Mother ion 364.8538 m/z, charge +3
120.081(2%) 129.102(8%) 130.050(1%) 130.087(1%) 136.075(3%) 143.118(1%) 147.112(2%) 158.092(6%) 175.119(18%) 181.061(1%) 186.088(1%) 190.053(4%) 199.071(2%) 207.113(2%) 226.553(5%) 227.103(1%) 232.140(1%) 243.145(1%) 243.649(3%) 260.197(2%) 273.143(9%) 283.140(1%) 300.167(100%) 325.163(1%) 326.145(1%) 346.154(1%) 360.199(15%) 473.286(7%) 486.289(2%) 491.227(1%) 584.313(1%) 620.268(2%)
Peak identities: y1 175.119; y3 360.199; y4 473.286; b2 243.145; b4 491.227; b5 620.268; y1-NH3 158.092; y5-H2O 584.313
Candidates, best first:
* NKM[Oxidation]TEIGQR	high
Chemical formula: C43H77N15O16S; Monoisotopic mass: 1091.5393 Da; Share of listed intensity explained: 25%; Backbone bonds with an ion: 5 of 8; Precursor neutral mass: 1091.540 Da; Stretches of unproven order: N1-K2, M3-T4, G7-Q8

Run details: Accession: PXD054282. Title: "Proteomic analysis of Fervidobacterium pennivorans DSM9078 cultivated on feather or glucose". Derived from Fervidobacterium pennivorans DSM 9078. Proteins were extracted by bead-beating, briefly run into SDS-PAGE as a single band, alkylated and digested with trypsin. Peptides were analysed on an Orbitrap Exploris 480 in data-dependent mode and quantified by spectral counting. Sample conditions: strain: DSM 9078; genome: CP003260. The sample was digested using trypsin. The mass spectrometer was Orbitrap Exploris 480.